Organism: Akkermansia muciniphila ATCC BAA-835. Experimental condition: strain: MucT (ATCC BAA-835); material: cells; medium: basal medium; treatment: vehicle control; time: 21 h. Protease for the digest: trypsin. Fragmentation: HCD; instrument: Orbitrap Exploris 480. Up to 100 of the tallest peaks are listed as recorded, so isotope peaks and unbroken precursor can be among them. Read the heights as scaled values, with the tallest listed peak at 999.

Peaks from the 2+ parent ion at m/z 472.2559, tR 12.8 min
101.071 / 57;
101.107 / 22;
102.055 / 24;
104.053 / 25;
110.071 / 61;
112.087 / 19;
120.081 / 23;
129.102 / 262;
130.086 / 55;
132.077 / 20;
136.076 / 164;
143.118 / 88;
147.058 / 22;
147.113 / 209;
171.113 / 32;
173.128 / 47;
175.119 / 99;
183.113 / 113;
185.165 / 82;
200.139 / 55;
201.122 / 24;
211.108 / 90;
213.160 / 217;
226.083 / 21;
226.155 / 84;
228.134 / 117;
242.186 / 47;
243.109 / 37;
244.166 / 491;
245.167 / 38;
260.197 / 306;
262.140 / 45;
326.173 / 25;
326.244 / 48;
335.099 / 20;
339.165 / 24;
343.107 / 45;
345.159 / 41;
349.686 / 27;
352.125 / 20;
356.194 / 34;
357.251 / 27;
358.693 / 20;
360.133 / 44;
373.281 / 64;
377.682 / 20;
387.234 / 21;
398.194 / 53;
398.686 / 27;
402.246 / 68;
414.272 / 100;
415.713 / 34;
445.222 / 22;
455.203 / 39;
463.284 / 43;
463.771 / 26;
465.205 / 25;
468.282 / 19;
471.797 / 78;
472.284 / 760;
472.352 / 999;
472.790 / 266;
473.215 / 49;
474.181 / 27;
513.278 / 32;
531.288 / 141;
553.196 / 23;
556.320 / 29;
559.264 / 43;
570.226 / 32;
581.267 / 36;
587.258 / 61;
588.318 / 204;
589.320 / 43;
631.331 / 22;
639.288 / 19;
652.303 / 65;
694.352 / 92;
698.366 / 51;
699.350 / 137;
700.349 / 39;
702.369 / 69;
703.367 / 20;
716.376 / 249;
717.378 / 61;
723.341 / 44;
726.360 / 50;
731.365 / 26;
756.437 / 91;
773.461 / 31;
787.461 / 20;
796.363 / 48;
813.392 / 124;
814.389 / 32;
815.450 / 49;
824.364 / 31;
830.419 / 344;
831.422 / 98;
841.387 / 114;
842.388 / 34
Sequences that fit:
  LNQC(pam)GLPK: 0.90
PTMs: propionamide on C4
Calculated monoisotopic mass: 942.4957 Da
Precursor error: +1.7 ppm
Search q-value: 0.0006
Protein match: DNA-directed RNA polymerase subunit beta' (rpoC, B2UQY1)
Neutral mass: 942.497 Da
Order not fixed by the main ion series: none
Ion assignments:
Q immonium	101.071
K immonium	101.107
y(1)-H2O	129.102
y(1)-NH3	130.086
y(1)	147.113
a(2)	200.139
b(2)-NH3	211.108
y(2)-H2O	226.155
b(2)	228.134
y(2)	244.166
y(2) M+1	245.167
b(3)-NH3	339.165
internal C(pam)GL	345.159
b(3)	356.194
y(3)	357.251
y(6)(2+)	358.693
internal QC(pam)G	360.133
y(4)	414.272
y(7)(2+)	415.713
internal QC(pam)GL	473.215
a(5)	559.264
b(5)	587.258
y(5)	588.318
y(5) M+1	589.320
y(6)-NH3	699.350
y(6)-NH3 M+1	700.349
y(6)	716.376
y(6) M+1	717.378
y(7)-NH3	813.392
y(7)-NH3 M+1	814.389
y(7)	830.419
y(7) M+1	831.422